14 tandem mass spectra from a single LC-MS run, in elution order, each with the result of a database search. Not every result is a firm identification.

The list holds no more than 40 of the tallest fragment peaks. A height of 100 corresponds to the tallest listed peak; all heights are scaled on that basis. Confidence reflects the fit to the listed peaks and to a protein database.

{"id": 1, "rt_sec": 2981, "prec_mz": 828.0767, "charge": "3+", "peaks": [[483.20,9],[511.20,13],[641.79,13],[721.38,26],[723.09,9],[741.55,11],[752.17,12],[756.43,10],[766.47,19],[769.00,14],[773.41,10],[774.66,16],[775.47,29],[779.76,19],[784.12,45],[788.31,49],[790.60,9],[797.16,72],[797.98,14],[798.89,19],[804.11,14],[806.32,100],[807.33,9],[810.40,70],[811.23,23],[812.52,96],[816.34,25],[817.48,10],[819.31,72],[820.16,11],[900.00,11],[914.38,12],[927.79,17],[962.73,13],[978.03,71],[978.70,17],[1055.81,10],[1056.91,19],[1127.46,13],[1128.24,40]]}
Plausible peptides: {"QVGSGVTTDQ[+0.9840]VQAEAKESGPTTYK": 0.25, "QVGSGVTTDQVQ[+0.9840]AEAKESGPTTYK": 0.20, "QVGSGVTTDQVQAEAKESGPTTYK picked at isotope +1": 0.15}
Fragment annotation for the leading candidate:
b6-NH3: 511.20
y12²⁺: 641.79
y15²⁺: 819.31
b18-H2O²⁺: 900.00
y17²⁺: 927.79
y18²⁺: 978.03
y22²⁺: 1128.24

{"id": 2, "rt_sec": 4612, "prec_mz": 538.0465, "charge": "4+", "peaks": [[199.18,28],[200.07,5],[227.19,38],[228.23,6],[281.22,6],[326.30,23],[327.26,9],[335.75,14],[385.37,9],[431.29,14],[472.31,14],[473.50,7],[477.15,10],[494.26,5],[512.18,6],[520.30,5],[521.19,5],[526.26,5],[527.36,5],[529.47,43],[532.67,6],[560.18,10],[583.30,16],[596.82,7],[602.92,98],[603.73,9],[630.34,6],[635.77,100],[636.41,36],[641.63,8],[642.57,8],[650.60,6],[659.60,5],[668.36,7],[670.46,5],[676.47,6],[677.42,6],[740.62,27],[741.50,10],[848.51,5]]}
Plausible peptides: {"IIVPLNNREN[+0.9840]ISDPTSPLR": 0.35, "IIVPLNN[+0.9840]RENISDPTSPLR": 0.25, "IIVPLN[+0.9840]NRENISDPTSPLR": 0.15}
The doubt is over which residue is modified.
Fragment annotation for the leading candidate:
a2: 199.18
b2: 227.19
b3: 326.30
y6²⁺: 335.75
y3: 385.37
y4: 472.31
b10²⁺: 583.30
b6: 650.60
y6: 670.46
b13²⁺: 740.62

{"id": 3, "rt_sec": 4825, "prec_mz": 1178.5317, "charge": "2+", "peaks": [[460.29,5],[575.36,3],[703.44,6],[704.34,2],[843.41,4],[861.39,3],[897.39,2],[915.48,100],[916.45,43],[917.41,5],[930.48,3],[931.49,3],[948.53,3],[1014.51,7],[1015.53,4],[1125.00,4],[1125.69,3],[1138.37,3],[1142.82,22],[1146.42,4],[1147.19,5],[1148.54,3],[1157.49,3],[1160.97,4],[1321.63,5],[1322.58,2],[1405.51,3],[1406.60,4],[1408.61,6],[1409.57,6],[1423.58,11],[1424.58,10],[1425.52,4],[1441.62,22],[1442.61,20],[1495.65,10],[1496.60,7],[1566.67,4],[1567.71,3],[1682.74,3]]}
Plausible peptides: {"GLTFQQN[+0.9840]ASSM[+15.9949]C[+57.0215]VPDQDTAIR": 0.35, "GLTFQ[+0.9840]QNASSM[+15.9949]C[+57.0215]VPDQDTAIR": 0.30, "GLTFQQ[+0.9840]NASSM[+15.9949]C[+57.0215]VPDQDTAIR": 0.25}
The doubt is over which residue is modified.
Fragment annotation for the leading candidate:
y4: 460.29
y5: 575.36
y6: 703.44
y6 isotope: 704.34
b8-H2O: 843.41
b8: 861.39
y8-H2O: 897.39
y8: 915.48
y8 isotope: 916.45
b9-H2O: 930.48
b9: 948.53
y9: 1014.51
y9 isotope: 1015.53
y10-NH3: 1157.49
y11: 1321.63
y11 isotope: 1322.58
y12: 1408.61
y12 isotope: 1409.57
b13-H2O: 1423.58
b13: 1441.62
b13 isotope: 1442.61
y13: 1495.65
y13 isotope: 1496.60
y14: 1566.67
y14 isotope: 1567.71

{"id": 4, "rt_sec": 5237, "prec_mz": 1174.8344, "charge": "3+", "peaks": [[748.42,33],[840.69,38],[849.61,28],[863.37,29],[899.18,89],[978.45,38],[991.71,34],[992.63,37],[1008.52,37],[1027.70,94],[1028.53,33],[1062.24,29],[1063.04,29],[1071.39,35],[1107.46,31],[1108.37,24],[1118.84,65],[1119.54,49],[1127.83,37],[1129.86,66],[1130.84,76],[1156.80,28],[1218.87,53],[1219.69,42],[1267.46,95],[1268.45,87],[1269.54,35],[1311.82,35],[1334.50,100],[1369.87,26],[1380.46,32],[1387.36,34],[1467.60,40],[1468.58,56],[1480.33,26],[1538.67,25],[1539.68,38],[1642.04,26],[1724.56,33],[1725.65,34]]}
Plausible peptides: {"THTN[+0.9840]ISESHPNATFSAVGEASIC[+57.0215]EDDDWSGER picked at isotope +2": 0.50, "THTNISESHPN[+0.9840]ATFSAVGEASIC[+57.0215]EDDDWSGER picked at isotope +2": 0.35}
Fragment annotation for the leading candidate:
y15²⁺: 863.37
b19²⁺: 991.71
b9: 1008.52
b21-NH3²⁺: 1062.24
y10: 1268.45
y10 isotope: 1269.54
y12: 1468.58
b14: 1538.67
y13: 1539.68
y30²⁺: 1642.04

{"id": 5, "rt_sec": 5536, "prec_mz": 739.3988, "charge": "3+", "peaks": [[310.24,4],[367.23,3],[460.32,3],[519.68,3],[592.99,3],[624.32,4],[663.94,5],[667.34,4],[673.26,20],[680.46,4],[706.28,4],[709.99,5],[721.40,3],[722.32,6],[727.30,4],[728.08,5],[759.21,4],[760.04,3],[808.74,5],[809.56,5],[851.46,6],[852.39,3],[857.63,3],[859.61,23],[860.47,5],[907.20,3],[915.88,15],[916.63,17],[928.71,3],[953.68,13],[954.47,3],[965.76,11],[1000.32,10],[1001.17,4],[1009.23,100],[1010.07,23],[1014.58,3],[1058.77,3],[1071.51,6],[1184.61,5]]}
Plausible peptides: {"VVSVLTVVHQDWLN[+0.9840]GKEYK picked at isotope +1": 0.90}
Fragment annotation:
y2: 310.24
b4-H2O: 367.23
y5: 624.32
y17³⁺ or b12-H2O²⁺: 673.26
b7-H2O: 680.46
y11²⁺: 709.99
y6-H2O: 721.40
y6-NH3: 722.32
y14²⁺: 859.61
y15²⁺: 915.88
b17²⁺: 953.68
y16²⁺: 965.76
y17-H2O²⁺ or y17-NH3²⁺: 1000.32
y17²⁺: 1009.23
y18²⁺: 1058.77

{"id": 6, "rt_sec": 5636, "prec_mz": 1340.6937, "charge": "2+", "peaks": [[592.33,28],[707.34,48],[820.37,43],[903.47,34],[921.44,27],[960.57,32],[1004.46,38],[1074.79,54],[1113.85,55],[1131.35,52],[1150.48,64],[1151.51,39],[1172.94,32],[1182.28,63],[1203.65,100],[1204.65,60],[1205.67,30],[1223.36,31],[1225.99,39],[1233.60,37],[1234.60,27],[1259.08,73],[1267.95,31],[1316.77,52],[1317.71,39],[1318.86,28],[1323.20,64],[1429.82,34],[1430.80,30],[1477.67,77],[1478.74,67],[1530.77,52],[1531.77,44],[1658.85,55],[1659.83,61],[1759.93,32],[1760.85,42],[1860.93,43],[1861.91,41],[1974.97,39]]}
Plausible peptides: {"MVSHHN[+0.9840]LTTGATLINEQWLLTTAK": 0.95}
Fragment annotation:
b5: 592.33
b6: 707.34
b7: 820.37
b8-H2O: 903.47
b8: 921.44
y8: 960.57
b9-H2O: 1004.46
y20²⁺: 1113.85
b11: 1150.48
b11 isotope: 1151.51
y21²⁺: 1182.28
y10: 1203.65
y10 isotope: 1204.65
y11: 1316.77
y11 isotope: 1317.71
y12: 1429.82
y12 isotope: 1430.80
b14: 1477.67
b14 isotope: 1478.74
y13: 1530.77
y13 isotope: 1531.77
y15: 1658.85
y15 isotope: 1659.83
y16: 1759.93
y16 isotope: 1760.85
y17: 1860.93
y17 isotope: 1861.91

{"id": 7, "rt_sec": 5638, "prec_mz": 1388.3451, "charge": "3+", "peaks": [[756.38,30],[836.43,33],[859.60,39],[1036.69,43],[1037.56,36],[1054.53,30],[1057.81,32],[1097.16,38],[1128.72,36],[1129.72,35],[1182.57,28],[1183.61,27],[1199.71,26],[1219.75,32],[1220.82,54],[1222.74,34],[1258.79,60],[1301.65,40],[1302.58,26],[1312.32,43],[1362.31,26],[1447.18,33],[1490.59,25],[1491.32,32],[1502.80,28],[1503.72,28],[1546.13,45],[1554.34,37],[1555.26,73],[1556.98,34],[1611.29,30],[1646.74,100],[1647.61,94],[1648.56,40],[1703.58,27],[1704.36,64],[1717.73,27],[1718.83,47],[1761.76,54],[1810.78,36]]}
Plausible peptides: {"VQWKVDNALQSGNSQESVTEQ[+0.9840]DSKDSTYSLSSTLTLSK picked at isotope +1": 0.45, "VQWKVDNALQSGNSQ[+0.9840]ESVTEQDSKDSTYSLSSTLTLSK picked at isotope +1": 0.40}
Fragment annotation for the leading candidate:
b6: 756.38
y8: 836.43
y16²⁺: 859.60
y10 or b19²⁺: 1036.69
b9: 1054.53
b10: 1182.57
y11: 1199.71
y36³⁺: 1312.32
y27²⁺: 1447.18
y28²⁺: 1490.59
y14: 1502.80
y14 isotope: 1503.72
y30²⁺: 1611.29
y31²⁺: 1646.74
y32²⁺: 1703.58
y16: 1717.73
y33²⁺: 1761.76
y34²⁺: 1810.78

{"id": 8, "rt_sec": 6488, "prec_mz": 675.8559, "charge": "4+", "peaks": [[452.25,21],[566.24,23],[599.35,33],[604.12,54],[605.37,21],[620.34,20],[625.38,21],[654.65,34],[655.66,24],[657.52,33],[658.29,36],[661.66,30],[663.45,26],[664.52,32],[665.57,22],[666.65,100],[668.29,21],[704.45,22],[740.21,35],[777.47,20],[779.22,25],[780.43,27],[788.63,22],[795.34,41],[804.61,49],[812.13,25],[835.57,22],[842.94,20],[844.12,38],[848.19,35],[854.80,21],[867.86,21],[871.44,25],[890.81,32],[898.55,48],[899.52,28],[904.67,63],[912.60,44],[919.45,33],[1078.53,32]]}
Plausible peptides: {"GLKFNLTETSEAEIHQSFQHLLR picked at isotope +2": 0.85}
Fragment annotation:
b8²⁺: 452.25
y15³⁺: 599.35
y5: 666.65
y11²⁺: 704.45
y12²⁺: 740.21
y13²⁺: 804.61
y14²⁺: 848.19
y15²⁺: 898.55

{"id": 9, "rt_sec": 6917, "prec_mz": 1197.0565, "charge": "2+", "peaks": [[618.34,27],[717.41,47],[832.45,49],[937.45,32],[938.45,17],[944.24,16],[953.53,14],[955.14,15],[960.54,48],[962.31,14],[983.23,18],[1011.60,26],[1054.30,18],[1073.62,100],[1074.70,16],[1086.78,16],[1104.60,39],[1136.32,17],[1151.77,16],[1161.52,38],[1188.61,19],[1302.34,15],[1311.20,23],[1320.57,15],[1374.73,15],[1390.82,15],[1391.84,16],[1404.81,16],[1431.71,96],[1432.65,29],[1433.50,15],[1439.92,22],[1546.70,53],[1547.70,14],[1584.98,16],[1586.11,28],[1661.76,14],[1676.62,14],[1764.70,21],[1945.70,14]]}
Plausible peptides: {"QWGTVC[+57.0215]DDGWDIKDVAVLC[+57.0215]R": 0.99}
Fragment annotation:
y5: 618.34
y6: 717.41
y7: 832.45
b8-H2O: 944.24
y8: 960.54
b8: 962.31
y17²⁺: 1011.60
y9: 1073.62
y9 isotope: 1074.70
y10: 1188.61
b11: 1320.57
y11: 1374.73
y12: 1431.71
y12 isotope: 1432.65
y13: 1546.70
y13 isotope: 1547.70
y14: 1661.76
b14: 1676.62

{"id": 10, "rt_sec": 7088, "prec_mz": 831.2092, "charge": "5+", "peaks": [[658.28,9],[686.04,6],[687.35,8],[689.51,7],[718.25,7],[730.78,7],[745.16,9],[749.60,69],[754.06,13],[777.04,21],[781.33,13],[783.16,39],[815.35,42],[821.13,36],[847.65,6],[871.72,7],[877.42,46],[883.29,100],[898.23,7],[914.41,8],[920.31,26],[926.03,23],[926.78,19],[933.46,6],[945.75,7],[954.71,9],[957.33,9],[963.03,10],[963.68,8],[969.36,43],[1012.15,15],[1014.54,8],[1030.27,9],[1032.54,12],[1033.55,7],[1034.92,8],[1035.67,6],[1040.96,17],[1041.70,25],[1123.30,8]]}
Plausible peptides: {"YFAHSILTVSEEEWNTGETYTCVVAHEALPNRVTER": 0.55}
Fragment annotation:
b12²⁺: 689.51
b13²⁺: 754.06
y21³⁺: 783.16
y22³⁺: 821.13
y16²⁺: 898.23
y24³⁺: 926.03
b8: 933.46
b16²⁺: 954.71
y26³⁺: 1012.15
b9-H2O: 1014.54
y18²⁺: 1030.27
b9: 1032.54
b9 isotope: 1033.55
y27³⁺: 1040.96
y20²⁺: 1123.30

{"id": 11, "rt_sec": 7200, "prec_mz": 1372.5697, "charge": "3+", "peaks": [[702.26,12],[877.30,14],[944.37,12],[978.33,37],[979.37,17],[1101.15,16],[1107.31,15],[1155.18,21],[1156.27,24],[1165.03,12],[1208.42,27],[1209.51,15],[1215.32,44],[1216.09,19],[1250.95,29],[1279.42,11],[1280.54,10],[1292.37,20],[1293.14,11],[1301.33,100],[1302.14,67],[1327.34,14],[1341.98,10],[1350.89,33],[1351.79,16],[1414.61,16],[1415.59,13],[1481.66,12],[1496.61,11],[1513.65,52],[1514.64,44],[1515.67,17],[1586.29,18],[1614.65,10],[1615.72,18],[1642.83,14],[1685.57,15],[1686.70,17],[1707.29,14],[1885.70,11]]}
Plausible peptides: {"C[+57.0215]DPTEVELDNQIVTATQSN[+0.9840]IC[+57.0215]DEDSATETC[+57.0215]YTYDR picked at isotope +1": 0.55, "C[+57.0215]DPTEVELDN[+0.9840]QIVTATQSN[+0.9840]IC[+57.0215]DEDSATETC[+57.0215]YTYDR": 0.15, "C[+57.0215]DPTEVELDNQ[+0.9840]IVTATQSN[+0.9840]IC[+57.0215]DEDSATETC[+57.0215]YTYDR": 0.10}
Fragment annotation for the leading candidate:
b6: 702.26
y6: 877.30
b8: 944.37
y7: 978.33
y7 isotope: 979.37
y18²⁺: 1101.15
y8: 1107.31
y19²⁺: 1165.03
y9: 1208.42
y9 isotope: 1209.51
y20²⁺: 1215.32
y21²⁺: 1250.95
y10: 1279.42
y10 isotope: 1280.54
b11 or y22²⁺: 1301.33
y23-H2O²⁺: 1341.98
y23²⁺: 1350.89
b12: 1414.61
b12 isotope: 1415.59
y12: 1481.66
b13-NH3: 1496.61
b13: 1513.65
b13 isotope: 1514.64
y27²⁺: 1586.29
b14: 1614.65
y28²⁺: 1642.83
b15: 1685.57
b15 isotope: 1686.70
y29²⁺: 1707.29
y15: 1885.70

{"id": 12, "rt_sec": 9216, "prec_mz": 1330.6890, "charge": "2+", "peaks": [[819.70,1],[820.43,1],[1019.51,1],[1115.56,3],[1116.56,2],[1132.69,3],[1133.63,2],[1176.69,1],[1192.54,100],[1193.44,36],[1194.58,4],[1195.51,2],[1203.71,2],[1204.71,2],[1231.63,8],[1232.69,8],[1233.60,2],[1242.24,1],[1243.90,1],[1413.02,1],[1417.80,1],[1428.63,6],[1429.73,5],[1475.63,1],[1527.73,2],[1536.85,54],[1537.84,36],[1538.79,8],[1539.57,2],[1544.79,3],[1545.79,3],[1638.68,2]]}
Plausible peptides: {"FNRPFLMIIVPTDTQNIFFMSK picked at isotope +1": 0.50}
Fragment annotation:
b8: 1019.51
b9: 1132.69
b9 isotope: 1133.63
b10: 1231.63
b10 isotope: 1232.69
y12: 1428.63
b12: 1429.73
b13: 1544.79
b13 isotope: 1545.79

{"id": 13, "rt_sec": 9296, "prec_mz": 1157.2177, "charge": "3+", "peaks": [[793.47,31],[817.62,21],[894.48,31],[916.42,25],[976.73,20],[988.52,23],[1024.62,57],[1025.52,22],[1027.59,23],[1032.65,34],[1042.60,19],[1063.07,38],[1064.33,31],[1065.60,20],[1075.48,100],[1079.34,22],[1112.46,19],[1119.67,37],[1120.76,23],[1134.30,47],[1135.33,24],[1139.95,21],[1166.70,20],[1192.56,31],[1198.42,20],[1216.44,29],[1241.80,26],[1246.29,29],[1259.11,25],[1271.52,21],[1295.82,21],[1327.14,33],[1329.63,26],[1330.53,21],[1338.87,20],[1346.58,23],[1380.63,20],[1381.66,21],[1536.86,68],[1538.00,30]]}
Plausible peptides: {"FDFQGTC[+57.0215]N[+0.9840]YVLATTGC[+57.0215]PGVSTQGLTPFTVTTK": 0.30, "FDFQ[+0.9840]GTC[+57.0215]NYVLATTGC[+57.0215]PGVSTQGLTPFTVTTK": 0.25, "FDFQGTC[+57.0215]NYVLATTGC[+57.0215]PGVSTQ[+0.9840]GLTPFTVTTK": 0.15}
The doubt is over which residue is modified.
Fragment annotation for the leading candidate:
y7: 793.47
y16²⁺: 817.62
y8: 894.48
y19²⁺: 976.73
b9: 1134.30
b9 isotope: 1135.33
b21²⁺: 1139.95
y11: 1192.56
b10-NH3: 1216.44
b11: 1346.58
y13: 1380.63
y13 isotope: 1381.66
y15: 1536.86
y15 isotope: 1538.00

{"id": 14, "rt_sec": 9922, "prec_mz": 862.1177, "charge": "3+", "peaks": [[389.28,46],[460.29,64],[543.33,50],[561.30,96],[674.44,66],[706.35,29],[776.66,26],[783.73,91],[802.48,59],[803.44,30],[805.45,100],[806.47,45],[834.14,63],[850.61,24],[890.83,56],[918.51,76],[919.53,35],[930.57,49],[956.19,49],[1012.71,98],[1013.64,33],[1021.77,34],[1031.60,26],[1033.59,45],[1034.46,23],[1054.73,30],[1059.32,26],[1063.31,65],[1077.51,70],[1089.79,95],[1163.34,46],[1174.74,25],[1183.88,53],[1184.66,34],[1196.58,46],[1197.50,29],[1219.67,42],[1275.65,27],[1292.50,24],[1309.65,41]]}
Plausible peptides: {"FAPNIYVLDYLN[+0.9840]ETQQLTAELK": 0.95}
Fragment annotation:
y3: 389.28
y4: 460.29
b5: 543.33
y5: 561.30
y6: 674.44
b6: 706.35
y13²⁺: 776.66
y7: 802.48
y7 isotope: 803.44
b7: 805.45
b7 isotope: 806.47
y14²⁺: 834.14
y15²⁺: 890.83
b8: 918.51
b8 isotope: 919.53
y8: 930.57
b16²⁺: 956.19
b17²⁺: 1012.71
y17²⁺: 1021.77
y9: 1031.60
b9: 1033.59
b9 isotope: 1034.46
b18²⁺: 1063.31
b19-H2O²⁺: 1089.79
b20²⁺: 1163.34
y20-H2O²⁺: 1174.74
y20²⁺: 1183.88
b10: 1196.58
b10 isotope: 1197.50
y11: 1275.65
b11: 1309.65

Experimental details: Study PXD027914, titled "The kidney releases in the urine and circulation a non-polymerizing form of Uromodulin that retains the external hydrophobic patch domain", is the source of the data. The sample is from Homo sapiens. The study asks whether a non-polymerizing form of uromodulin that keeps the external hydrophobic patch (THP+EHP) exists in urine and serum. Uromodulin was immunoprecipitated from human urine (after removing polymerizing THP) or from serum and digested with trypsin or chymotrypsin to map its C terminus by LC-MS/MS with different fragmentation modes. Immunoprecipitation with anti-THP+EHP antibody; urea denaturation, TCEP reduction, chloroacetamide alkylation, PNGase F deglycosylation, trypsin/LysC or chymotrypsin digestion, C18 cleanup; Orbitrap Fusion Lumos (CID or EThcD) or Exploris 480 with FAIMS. Conditions of this sample: method: Orbitrap Fusion Lumos, trypsin digest, CID. Digested with trypsin. MS2 fragmentation method: CID. Fragments were measured at unit resolution, so match them within 0.5 m/z.